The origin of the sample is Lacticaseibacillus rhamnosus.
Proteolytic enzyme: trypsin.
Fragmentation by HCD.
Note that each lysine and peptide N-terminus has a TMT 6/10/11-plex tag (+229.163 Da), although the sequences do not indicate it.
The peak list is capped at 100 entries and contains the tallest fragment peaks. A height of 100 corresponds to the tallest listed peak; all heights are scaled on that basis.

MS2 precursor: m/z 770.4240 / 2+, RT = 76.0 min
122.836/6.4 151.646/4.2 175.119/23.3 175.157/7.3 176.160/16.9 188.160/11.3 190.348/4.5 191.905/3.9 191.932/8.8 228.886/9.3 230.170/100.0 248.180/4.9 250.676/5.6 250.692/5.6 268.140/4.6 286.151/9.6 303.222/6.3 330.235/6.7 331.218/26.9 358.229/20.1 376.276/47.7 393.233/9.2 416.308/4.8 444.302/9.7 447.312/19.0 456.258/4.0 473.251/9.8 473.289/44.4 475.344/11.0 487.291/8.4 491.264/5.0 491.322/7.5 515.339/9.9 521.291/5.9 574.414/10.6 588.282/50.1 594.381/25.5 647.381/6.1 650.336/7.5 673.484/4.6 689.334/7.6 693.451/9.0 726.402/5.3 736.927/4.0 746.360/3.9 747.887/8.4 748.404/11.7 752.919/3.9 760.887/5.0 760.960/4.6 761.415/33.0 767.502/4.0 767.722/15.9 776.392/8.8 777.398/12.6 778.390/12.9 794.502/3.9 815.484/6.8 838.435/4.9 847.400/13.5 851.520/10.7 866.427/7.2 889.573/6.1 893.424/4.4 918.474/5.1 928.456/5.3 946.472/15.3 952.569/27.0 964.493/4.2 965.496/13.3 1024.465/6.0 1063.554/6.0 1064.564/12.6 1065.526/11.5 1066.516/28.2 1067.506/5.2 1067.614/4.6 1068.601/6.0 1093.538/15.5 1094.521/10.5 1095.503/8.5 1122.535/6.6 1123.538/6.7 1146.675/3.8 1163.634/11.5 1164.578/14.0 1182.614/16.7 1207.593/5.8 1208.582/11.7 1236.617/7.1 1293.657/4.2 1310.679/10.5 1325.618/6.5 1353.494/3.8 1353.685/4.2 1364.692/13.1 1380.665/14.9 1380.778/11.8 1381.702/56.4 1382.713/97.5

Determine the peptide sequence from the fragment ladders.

The neutral mass of the precursor (m/z 770.4240, 2+) is 1538.833 Da.

Start at 19.018 (water plus a proton) and follow the y series from the C-terminus:
y1 376.276: +357.258 = K(+229.16)
y2 447.312: +71.036 = A
y3 594.381: +147.069 = F
y4 693.451: +99.070 = V
y5 794.502: +101.051 = T
y6 851.520: +57.018 = G
y7 952.569: +101.049 = T
y9 1182.614: +230.045 = perhaps D + D
Remainder from the last y ion to MH+: 357.23 = Q with the terminal +229.16

The b series is read from the N-terminus and starts from a proton (1.007):
b1 358.229: +357.222 = Q with the terminal +229.16
b2 473.251: +115.022 = D
b3 588.282: +115.031 = D
b4 689.334: +101.052 = T
b5 746.360: +57.026 = G
b6 847.400: +101.040 = T
b7 946.472: +99.072 = V
b8 1093.538: +147.066 = F
b9 1164.578: +71.040 = A
Last b ion to MH+ minus water: 357.25 = K(+229.16)

QDDTGTVFAK matches; calculated mass 1538.835 Da.

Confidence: high
Ions assigned:
230.17,whole tag
330.24,a1
358.23,b1
376.28,y1
447.31,y2
473.25,b2
588.28,b3
594.38,y3
689.33,b4
693.45,y4
746.36,b5
761.42,precursor-18^2
794.50,y5
847.40,b6
851.52,y6
918.47,a7
928.46,b7-18
946.47,b7
952.57,y7
1093.54,b8
1164.58,b9
1182.61,y9
Likely also present: YGAENTVVVK/2 at m/z 769.46, with y2 475.34, b3 521.29, y3 574.41, b4 650.34, y4 673.48, b7 964.49